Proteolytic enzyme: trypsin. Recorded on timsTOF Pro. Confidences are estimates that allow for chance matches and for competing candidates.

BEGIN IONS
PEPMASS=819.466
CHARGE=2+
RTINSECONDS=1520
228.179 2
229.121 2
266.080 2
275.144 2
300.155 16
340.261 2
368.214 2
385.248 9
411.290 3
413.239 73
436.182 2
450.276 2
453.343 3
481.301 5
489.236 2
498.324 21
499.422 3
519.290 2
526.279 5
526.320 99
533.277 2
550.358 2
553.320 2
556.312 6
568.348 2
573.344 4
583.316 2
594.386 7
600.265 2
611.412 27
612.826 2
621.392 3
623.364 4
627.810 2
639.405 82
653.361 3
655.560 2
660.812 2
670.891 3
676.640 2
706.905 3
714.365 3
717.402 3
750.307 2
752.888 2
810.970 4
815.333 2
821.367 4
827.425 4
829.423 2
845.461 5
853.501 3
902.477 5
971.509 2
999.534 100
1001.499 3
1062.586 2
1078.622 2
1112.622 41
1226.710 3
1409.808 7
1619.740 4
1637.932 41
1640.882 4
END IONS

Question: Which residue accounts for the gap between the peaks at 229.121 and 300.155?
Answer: The match is alanine (A): gap 71.034, residue mass 71.037.

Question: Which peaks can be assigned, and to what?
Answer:
b2: 229.121
b3: 300.155
int LIL: 340.261
b4: 413.239
a5: 498.324
b5: 526.320
y4: 573.344
a6: 611.412
b6-H2O: 621.392
b6: 639.405
y6: 717.402
precursor-NH3²⁺: 810.970
y8: 845.461
y9: 902.477
y10: 999.534
y11: 1112.622
y14: 1409.808
precursor: 1637.932

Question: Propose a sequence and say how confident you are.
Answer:
#1 LDALILPGGAGSWVLR	strong

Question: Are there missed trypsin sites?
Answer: None.

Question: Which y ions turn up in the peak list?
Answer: y4, y6, y8, y9, y10, y11 and y14.

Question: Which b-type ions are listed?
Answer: b2, b3, b4, b5 and b6.

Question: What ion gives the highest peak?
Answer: m/z: 999.534 | Ion: y10 | Description: the last 10 residues (PGGAGSWVLR), charge 1+